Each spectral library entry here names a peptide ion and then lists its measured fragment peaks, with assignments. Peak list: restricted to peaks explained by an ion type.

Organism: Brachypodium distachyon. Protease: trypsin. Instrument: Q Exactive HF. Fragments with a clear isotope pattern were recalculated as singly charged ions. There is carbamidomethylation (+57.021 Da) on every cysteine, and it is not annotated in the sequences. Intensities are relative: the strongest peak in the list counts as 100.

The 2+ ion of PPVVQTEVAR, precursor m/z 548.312
158.092 8 y1-NH3
175.119 55 y1
195.113 8 b2
294.182 13 b3
345.226 20 y3
474.269 8 y4
575.315 19 y5
703.373 36 y6
802.442 64 y7
901.511 31 y8
998.564 100 y9
ID confidence: 99%